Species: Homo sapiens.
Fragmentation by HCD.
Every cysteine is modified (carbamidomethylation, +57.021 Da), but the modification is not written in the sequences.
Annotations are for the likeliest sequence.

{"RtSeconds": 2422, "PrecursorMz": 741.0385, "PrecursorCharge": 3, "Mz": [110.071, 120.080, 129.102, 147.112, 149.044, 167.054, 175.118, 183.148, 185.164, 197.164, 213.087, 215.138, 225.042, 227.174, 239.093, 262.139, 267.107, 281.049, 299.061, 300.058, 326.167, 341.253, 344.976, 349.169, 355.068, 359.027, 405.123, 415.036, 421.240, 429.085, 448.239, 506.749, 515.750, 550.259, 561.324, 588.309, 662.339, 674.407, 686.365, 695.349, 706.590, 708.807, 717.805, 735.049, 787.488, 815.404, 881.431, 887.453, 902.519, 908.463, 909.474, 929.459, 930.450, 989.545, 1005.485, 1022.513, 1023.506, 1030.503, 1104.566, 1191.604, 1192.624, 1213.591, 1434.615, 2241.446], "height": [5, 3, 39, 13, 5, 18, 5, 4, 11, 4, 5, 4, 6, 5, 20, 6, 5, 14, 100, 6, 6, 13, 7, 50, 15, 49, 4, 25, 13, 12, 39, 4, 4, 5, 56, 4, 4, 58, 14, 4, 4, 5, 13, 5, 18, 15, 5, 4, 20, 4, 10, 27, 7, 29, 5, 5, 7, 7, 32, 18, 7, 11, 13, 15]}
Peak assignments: 147.112 is y1 +K, 262.139 is y2 +D, 349.169 is y3 +S, 448.239 is y4 +V, 561.324 is y5 +L, 674.407 is y6 +I, 787.488 is y7 +I, 902.519 is y8 +D, 989.545 is y9 +S, 1104.566 is y10 +D, 1191.604 is y11 +S, 341.253 is b3 +KVL, 686.365 is b6 +TED, 815.404 is b7 +E, 929.459 is b8 +N, 1030.503 is b9 +T, 515.750 is b9²⁺, 1434.615 is b13, 717.805 is b13²⁺, 887.453 is b16²⁺ +IIL, 129.102 is y1-H2O, 695.349 is y13-NH3²⁺, 506.749 is b9-H2O²⁺, 550.259 is b10-H2O²⁺, 708.807 is b13-H2O²⁺, 735.049 is prec-H2O³⁺, 215.138 is internal LT, 227.174 is internal II, 405.123 is internal SDSD
Sequence: KVLTEDENTSDSDIILVSDK
Confidence: confident
Modifications: none
Molecular formula: C93H157N23O39
Monoisotopic mass: 2220.1009 Da
Precursor mass error: -3.3 ppm
Explained intensity: 55%
Protein match: MORC family CW-type zinc finger protein 1 (MORC1, Q86VD1)
Position in protein: 714-733
Neutral mass: 2220.094 Da
Order not shown by the fragments: K1-L3, T4-D6